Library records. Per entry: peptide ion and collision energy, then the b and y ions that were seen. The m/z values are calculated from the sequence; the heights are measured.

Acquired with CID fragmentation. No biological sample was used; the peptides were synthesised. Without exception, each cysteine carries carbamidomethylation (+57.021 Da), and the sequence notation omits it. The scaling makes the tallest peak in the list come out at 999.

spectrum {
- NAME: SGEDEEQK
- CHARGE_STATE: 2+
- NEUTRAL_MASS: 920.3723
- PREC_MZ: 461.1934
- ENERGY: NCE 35
145.061 / 167 [b2+], 147.113 / 380 [y1+], 274.103 / 377 [b3+], 275.171 / 477 [y2+], 389.130 / 951 [b4+], 389.167 / 951 [y6++]
404.214 / 947 [y3+], 518.173 / 241 [b5+], 533.257 / 494 [y4+], 647.216 / 323 [b6+], 648.284 / 999 [y5+], 775.274 / 533 [b7+]
777.326 / 561 [y6+], 834.348 / 102 [y7+]
}

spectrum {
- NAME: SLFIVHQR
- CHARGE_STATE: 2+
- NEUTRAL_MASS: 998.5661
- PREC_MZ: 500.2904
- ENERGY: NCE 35
175.119 / 48 [y1+], 201.123 / 147 [b2+], 270.156 / 45 [y4++], 303.178 / 333 [y2+], 326.698 / 62 [y5++], 348.192 / 390 [b3+]
349.205 / 62 [b6++], 400.232 / 999 [y6++], 413.235 / 13 [b7++], 440.236 / 507 [y3+], 456.774 / 76 [y7++], 461.276 / 178 [b4+]
539.305 / 695 [y4+], 560.344 / 69 [b5+], 652.389 / 477 [y5+], 697.403 / 143 [b6+], 799.457 / 349 [y6+], 825.462 / 43 [b7+]
}

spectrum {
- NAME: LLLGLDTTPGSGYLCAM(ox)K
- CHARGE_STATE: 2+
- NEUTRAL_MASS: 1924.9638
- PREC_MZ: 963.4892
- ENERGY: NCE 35
294.148 / 3 [y2+], 340.259 / 5 [b3+], 365.185 / 15 [y3+], 397.281 / 18 [b4+], 501.723 / 1 [y9++], 510.365 / 28 [b5+]
525.216 / 44 [y4+], 550.249 / 7 [y10++], 600.773 / 2 [y11++], 625.392 / 42 [b6+], 638.300 / 32 [y5+], 651.297 / 11 [y12++]
708.810 / 32 [y13++], 726.440 / 42 [b7+], 765.352 / 19 [y14++], 793.863 / 36 [y15++], 801.363 / 17 [y6+], 827.487 / 162 [b8+]
850.405 / 163 [y16++], 858.385 / 51 [y7+], 906.947 / 18 [y17++], 924.540 / 6 [b9+], 945.417 / 123 [y8+], 981.562 / 4 [b10+]
1002.438 / 28 [y9+], 1068.594 / 16 [b11+], 1099.491 / 999 [y10+], 1125.615 / 6 [b12+], 1200.539 / 150 [y11+], 1288.678 / 24 [b13+]
1301.586 / 123 [y12+], 1401.762 / 42 [b14+], 1416.613 / 139 [y13+], 1529.697 / 17 [y14+], 1561.793 / 19 [b15+], 1586.719 / 25 [y15+]
1632.830 / 15 [b16+], 1699.803 / 6 [y16+], 1779.866 / 14 [b17+]
}

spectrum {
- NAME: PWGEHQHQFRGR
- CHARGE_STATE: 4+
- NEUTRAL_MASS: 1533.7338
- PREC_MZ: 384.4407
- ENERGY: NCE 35
130.085 / 6 [y3+++], 175.119 / 3 [y1+], 179.108 / 1 [y4+++], 194.624 / 1 [y3++], 232.140 / 5 [y2+], 267.481 / 18 [y6+++]
268.159 / 21 [y4++], 284.139 / 76 [b2+], 291.465 / 5 [b7+++], 310.167 / 13 [y7+++], 332.188 / 52 [y5++], 334.151 / 2 [b8+++]
341.161 / 11 [b3+], 355.853 / 206 [y8+++], 368.164 / 98 [b6++], 388.242 / 1 [y3+], 398.867 / 9 [y9+++], 400.717 / 334 [y6++]
417.875 / 652 [y10+++], 435.207 / 4 [b10+++], 436.694 / 21 [b7++], 454.215 / 12 [b11+++], 464.747 / 278 [y7++], 470.203 / 55 [b4+]
479.901 / 999 [y11+++], 533.276 / 65 [y8++], 535.310 / 5 [y4+], 574.257 / 1 [b9++], 597.797 / 18 [y9++], 607.262 / 58 [b5+]
626.308 / 65 [y10++], 663.369 / 3 [y5+], 719.348 / 1 [y11++], 735.321 / 5 [b6+], 872.380 / 1 [b7+]
}

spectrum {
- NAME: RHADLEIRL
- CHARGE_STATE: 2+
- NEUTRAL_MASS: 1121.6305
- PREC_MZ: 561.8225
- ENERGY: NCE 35
240.619 / 6 [b4++], 288.203 / 228 [y2+], 294.167 / 26 [b2+], 297.161 / 7 [b5++], 322.211 / 2 [y5++], 361.683 / 25 [b6++]
365.204 / 29 [b3+], 401.287 / 999 [y3+], 415.243 / 26 [y7++], 418.225 / 24 [b7++], 480.231 / 997 [b4+], 483.772 / 86 [y8++]
496.275 / 284 [b8++], 530.330 / 164 [y4+], 593.315 / 72 [b5+], 643.414 / 834 [y5+], 722.358 / 972 [b6+], 758.441 / 51 [y6+]
829.478 / 64 [y7+], 835.442 / 91 [b7+], 966.537 / 196 [y8+], 991.543 / 13 [b8+]
}

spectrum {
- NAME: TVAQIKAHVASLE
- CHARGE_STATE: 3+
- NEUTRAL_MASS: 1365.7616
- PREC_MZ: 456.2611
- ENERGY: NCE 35
148.060 / 169 [y1+], 201.123 / 198 [b2+], 261.145 / 26 [y2+], 272.160 / 16 [b3+], 321.203 / 5 [b6++], 328.174 / 4 [y6++]
348.177 / 16 [y3+], 363.693 / 19 [y7++], 400.219 / 42 [b4+], 419.214 / 26 [y4+], 425.251 / 16 [b8++], 427.740 / 13 [y8++]
474.785 / 27 [b9++], 484.282 / 10 [y9++], 510.303 / 161 [b10++], 513.303 / 35 [b5+], 518.282 / 5 [y5+], 548.311 / 15 [y10++]
553.819 / 223 [b11++], 583.830 / 999 [y11++], 610.362 / 914 [b12++], 633.364 / 45 [y12++], 641.398 / 8 [b6+], 655.341 / 8 [y6+]
712.435 / 3 [b7+], 726.378 / 7 [y7+], 849.494 / 1 [b8+], 854.473 / 2 [y8+], 948.562 / 9 [b9+], 967.557 / 2 [y9+]
1019.600 / 43 [b10+], 1106.632 / 1 [b11+]
}

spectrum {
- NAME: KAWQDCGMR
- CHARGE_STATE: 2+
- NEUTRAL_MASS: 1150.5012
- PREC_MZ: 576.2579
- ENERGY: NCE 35
175.119 / 28 [y1+], 200.139 / 64 [b2+], 257.642 / 4 [b4++], 262.109 / 8 [y4++], 306.159 / 11 [y2+], 315.156 / 23 [b5++]
319.623 / 1 [y5++], 363.181 / 50 [y3+], 383.652 / 7 [y6++], 386.219 / 64 [b3+], 395.171 / 1 [b6++], 476.692 / 112 [y7++]
489.202 / 15 [b8++], 512.210 / 41 [y8++], 514.277 / 49 [b4+], 523.212 / 999 [y4+], 629.304 / 585 [b5+], 638.238 / 306 [y5+]
766.297 / 364 [y6+], 789.335 / 22 [b6+], 846.356 / 33 [b7+], 952.376 / 726 [y7+], 977.397 / 108 [b8+], 1023.414 / 835 [y8+]
}